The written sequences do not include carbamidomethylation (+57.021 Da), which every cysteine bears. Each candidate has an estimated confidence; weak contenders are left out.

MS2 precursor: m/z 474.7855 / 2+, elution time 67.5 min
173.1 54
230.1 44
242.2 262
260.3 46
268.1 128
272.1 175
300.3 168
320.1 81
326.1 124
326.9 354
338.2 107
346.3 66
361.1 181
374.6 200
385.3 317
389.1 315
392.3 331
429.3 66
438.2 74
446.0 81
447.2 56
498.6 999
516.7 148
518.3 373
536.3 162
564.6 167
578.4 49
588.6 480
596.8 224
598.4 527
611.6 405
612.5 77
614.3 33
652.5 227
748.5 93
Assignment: AEHLLIPR
Probability: 99%
Modified residues: none
Elemental formula: C43H73N13O11
Theoretical neutral mass: 947.5553 Da
Explained intensity: 34%
Cleavages seen: 5 of 7
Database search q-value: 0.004
Source protein: Vitamin K-dependent protein Z (PROZ, P22891)
Species: Homo sapiens
Observed mass: 947.556 Da
Residues the ladder does not order: A1-E2, P7-R8
Annotation: 498.6 is y4, 611.6 is y5, 385.3 is y3, 272.1 is y2, 564.6 is b5, 338.2 is b3, 748.5 is y6, 320.1 is b3-H2O, 612.5 is y5 isotope, 173.1 is a2

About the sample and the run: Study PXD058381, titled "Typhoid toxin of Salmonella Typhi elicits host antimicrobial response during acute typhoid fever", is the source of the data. Source organism: Homo sapiens. Conditions of this sample: material: blood plasma, immunodepleted of 14 abundant proteins. Enzyme: trypsin. Acquired on LTQ Orbitrap Elite with CID. Low-resolution MS/MS; allow 0.5 m/z on fragment masses.